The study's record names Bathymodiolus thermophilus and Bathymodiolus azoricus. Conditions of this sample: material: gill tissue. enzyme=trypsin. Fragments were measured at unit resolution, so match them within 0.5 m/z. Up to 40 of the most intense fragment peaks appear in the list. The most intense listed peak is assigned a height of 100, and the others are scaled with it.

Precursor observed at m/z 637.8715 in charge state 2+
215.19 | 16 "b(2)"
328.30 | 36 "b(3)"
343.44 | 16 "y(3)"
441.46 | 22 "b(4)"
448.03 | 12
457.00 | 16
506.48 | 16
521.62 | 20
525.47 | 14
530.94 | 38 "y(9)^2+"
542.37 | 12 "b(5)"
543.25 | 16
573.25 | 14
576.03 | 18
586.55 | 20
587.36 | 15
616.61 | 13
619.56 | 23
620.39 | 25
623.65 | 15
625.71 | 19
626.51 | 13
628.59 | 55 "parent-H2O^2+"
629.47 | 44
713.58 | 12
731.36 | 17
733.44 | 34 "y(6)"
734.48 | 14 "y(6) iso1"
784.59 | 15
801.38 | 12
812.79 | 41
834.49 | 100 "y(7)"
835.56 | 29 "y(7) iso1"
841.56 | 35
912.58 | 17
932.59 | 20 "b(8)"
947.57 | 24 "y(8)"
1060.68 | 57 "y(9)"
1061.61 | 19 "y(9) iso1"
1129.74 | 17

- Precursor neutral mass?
  Mass (neutral) 1273.728 Da, computed as (m/z − 1.00728) × 2.

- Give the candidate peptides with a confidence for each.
  TILITFDQPVK
Estimated confidence: 0.99